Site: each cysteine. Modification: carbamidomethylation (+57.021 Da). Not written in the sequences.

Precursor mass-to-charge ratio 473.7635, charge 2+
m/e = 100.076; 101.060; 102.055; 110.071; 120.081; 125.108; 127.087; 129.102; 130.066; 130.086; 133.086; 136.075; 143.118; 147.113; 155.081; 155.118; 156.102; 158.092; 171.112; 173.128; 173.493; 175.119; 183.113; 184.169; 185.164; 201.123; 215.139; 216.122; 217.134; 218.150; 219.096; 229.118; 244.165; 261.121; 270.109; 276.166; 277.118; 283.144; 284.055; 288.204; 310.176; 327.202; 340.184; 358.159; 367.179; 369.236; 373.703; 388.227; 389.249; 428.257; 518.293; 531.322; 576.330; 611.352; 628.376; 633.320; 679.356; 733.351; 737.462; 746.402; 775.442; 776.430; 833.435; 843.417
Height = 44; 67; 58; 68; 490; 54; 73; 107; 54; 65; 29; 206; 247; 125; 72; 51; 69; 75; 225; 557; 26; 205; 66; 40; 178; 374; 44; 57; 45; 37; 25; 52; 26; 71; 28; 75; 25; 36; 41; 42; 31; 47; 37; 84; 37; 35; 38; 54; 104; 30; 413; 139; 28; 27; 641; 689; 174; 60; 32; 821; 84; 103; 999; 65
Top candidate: LSLDELTR (prob. 99%)
Mods: none
Theoretical neutral mass: 945.5131 Da
Explained intensity: 52%
Cleavages seen: 7 of 7
Source protein: Sodium/potassium-transporting ATPase subunit alpha (atp1a1a.1, Q9DGL6)
Measured neutral mass: 945.512 Da
Explained peaks: 833.435 (y7); 746.402 (y6); 633.320 (y5); 173.128 (a2); 518.293 (y4); 201.123 (b2); 175.119 (y1); 389.249 (y3); 358.159 (int. LDE); 158.092 (y1-17); 276.166 (y2); 183.113 (b2-18); 102.055 (immonium E); 229.118 (int. LD); 215.139 (int. LT); 373.703 (y6^2)

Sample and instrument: The specimen is from Danio rerio. Experimental condition: material: larval heads. The peptides come from proteins digested with trypsin. Instrument = Q Exactive. The peak lists were processed by MaxQuant, which moves fragments of known charge to their 1+ m/z.